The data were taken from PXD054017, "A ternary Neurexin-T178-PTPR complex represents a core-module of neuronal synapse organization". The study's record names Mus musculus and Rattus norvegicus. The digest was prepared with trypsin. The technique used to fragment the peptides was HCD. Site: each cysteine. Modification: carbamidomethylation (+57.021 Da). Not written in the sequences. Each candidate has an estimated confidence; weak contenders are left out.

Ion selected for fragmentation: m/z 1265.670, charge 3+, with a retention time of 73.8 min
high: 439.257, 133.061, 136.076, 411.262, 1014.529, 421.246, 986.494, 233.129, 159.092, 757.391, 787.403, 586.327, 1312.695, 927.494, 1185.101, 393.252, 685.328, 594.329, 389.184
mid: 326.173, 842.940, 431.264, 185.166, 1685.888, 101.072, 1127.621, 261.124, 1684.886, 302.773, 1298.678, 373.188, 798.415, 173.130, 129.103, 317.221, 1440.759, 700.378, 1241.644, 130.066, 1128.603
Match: (-17.03)-QLTIFNSQATIIIGGKEQGQPFQGQLSGLYYNGLK
Posterior probability: 99%
Explained intensity: 68%
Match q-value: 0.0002
Observed mass: 3793.988 Da
Peak labels: {"immonium Q": 101.07, "y1-H2O": 129.10, "immonium Y": 136.08, "y3": 317.22, "b3": 326.17, "internal QPF": 373.19, "a4": 411.26, "b4-H2O": 421.25, "y4": 431.26, "b4": 439.26, "b5": 586.33, "y5": 594.33, "b6": 700.38, "y6": 757.39, "b7": 787.40, "y15++": 842.94, "y8": 927.49, "b9": 986.49, "y9": 1014.53, "y10": 1127.62, "y22++": 1185.10, "y23++": 1241.64, "y12": 1312.70, "y13": 1440.76, "y15": 1684.89, "y15 iso1": 1685.89}